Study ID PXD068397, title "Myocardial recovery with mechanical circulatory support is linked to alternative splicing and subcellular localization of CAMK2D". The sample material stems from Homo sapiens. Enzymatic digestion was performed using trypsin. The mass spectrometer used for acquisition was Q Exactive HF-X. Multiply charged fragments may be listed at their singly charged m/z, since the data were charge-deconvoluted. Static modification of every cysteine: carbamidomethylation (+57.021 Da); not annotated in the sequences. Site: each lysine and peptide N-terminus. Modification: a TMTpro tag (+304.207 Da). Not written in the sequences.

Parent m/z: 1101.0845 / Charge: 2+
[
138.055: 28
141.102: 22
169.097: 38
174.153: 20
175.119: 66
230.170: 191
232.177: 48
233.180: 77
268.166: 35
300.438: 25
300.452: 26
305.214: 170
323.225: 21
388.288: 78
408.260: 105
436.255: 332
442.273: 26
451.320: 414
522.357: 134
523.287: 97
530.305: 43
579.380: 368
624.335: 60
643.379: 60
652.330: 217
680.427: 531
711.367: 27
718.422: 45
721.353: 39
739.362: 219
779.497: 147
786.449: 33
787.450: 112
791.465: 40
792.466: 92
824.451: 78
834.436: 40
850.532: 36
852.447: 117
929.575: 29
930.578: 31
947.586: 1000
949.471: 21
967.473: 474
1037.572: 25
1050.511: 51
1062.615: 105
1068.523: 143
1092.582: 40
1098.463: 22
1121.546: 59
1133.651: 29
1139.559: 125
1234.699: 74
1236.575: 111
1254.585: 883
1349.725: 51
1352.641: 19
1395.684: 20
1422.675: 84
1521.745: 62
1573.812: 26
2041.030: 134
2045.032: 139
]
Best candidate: MSESLDTADPAVTGAK
Match confidence: firm
Elemental formula: C81[13C]14H159N19[15N]4O33S; Monoisotopic mass: 2200.1542 Da; Intensity explained: 82%; From protein: Ras-related protein Rab-3A (RAB3A, P20336); Organism: Homo sapiens; Precursor neutral mass: 2200.154 Da; Order taken from the database: none
Annotated peaks: 947.586 (y7), 1254.585 (b9), 680.427 (y4), 967.473 (b6), 451.320 (y1), 579.380 (y3), 436.255 (b1), 739.362 (b4), 652.330 (b3), 305.214 (tag ion), 779.497 (y5), 1068.523 (b7), 522.357 (y2), 1139.559 (b8), 852.447 (b5), 1236.575 (b9-H2O), 408.260 (a1), 1062.615 (y8), 523.287 (b2), 1422.675 (b11), 824.451 (a5), 1234.699 (y10), 1521.745 (b12), 624.335 (a3), 1121.546 (b8-H2O), 1050.511 (b7-H2O), 1349.725 (y11), 1092.582 (precursor-NH3++), 834.436 (b5-H2O), 721.353 (b4-H2O), 169.097 (internal PA), 850.532 (y6), 268.166 (internal PAV), 930.578 (y7-H2O isotope), 1133.651 (y9), 929.575 (y7-H2O), 711.367 (a4), 141.102 (internal PA-CO), 949.471 (b6-H2O)